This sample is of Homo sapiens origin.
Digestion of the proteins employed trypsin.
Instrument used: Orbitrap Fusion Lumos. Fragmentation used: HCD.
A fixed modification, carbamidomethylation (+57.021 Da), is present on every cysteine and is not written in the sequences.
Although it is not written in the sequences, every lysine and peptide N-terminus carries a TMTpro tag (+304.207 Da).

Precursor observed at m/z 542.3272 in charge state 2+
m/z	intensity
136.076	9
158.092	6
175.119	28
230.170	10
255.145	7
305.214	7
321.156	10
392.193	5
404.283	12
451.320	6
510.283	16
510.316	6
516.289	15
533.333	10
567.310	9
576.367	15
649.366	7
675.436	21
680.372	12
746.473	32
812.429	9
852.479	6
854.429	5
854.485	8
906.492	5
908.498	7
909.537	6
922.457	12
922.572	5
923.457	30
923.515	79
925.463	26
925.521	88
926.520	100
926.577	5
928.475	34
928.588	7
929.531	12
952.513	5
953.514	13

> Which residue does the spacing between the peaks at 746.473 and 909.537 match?
The spacing comes out at 163.064. That corresponds to tyrosine (Y), residue mass 163.063.

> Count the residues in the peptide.
A total of 7 residues.

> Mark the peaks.
175.12 [y1 +R]; 576.37 [b3 +LSA]; 746.47 [b5 +GL]; 909.54 [b6 +Y]; 158.09 [y1-NH3]; 321.16 [y2-NH3]; 533.33 [prec-H2O 2+]; 136.08 [immonium Y]; 305.21 [cleaved tag]

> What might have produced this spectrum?
1. LSAGLYR, 0.90

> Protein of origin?
NGFI-A-binding protein 1 (NAB1, Q13506), residues 394 to 400.

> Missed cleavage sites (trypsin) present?
It has none.

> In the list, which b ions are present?
b3, b5 and b6.

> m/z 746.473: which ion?
The peak at m/z 746.473 is b5: the first 5 residues (LSAGL), charge 1+.